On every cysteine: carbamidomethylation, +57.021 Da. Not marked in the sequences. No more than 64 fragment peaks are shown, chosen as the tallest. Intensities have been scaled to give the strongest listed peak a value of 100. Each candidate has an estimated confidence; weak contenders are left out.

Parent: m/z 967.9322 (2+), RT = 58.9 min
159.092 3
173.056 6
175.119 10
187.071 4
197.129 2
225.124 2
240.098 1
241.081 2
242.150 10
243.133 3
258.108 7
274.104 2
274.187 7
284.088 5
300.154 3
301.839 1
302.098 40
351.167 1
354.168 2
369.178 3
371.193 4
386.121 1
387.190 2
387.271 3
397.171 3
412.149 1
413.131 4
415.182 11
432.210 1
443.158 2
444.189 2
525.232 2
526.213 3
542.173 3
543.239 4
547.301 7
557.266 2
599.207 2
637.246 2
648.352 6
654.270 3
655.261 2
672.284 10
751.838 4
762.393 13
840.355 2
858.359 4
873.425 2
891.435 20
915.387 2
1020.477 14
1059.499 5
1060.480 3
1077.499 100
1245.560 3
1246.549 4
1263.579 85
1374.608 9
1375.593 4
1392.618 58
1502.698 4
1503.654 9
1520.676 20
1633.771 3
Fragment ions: y1+ +R = 175.119, y2+ +V = 274.187, y3+ +I = 387.271, y4+ +C = 547.301, y5+ +T = 648.352, y6+ +N = 762.393, y7+ +E = 891.435, y8+ +E = 1020.477, y9+ +G = 1077.499, y10+ +W = 1263.579, y11+ +E = 1392.618, y12+ +Q = 1520.676, y13+ +L = 1633.771, b2+ +DG = 173.056, b3+ +E = 302.098, b4+ +L = 415.182, b5+ +Q = 543.239, b6+ +E = 672.284, b7+ +W = 858.359, b8+ +G = 915.387, y7-H2O+ = 873.425, y9-NH3+ = 1060.480, y10-H2O+ = 1245.560, y10-NH3+ = 1246.549, y11-H2O+ = 1374.608, y11-NH3+ = 1375.593, y12-NH3+ = 1503.654, y12-H2O++ = 751.838, b3-H2O+ = 284.088, b4-H2O+ = 397.171, b5-H2O+ = 525.232, b5-NH3+ = 526.213, b6-H2O+ = 654.270, b6-NH3+ = 655.261, b7-H2O+ = 840.355, a3+ = 274.104, a4+ = 387.190, int GE = 187.071, int EL-H2O = 225.124, int QE-H2O = 240.098, int LQ = 242.150, int EL = 243.133, int QE = 258.108, int GEL = 300.154, int ELQ = 371.193, int QEW = 444.189, imm W = 159.092
Match: DGELQEWGEENTCIVR - 0.99
Mods: only the fixed ones
Measured neutral mass: 1933.850 Da
Order not shown by the fragments: D1-G2

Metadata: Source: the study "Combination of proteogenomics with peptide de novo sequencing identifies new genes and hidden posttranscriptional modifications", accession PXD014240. The specimen is from Sordaria macrospora. Conditions of this sample: strain: R19027 (wild type); genotype: wild type; genome: PRJNA391581; material: mycelium; time: 7 days; medium: BMM liquid medium; method: trypsin digestion, pH 8. Proteins were proteolysed with trypsin.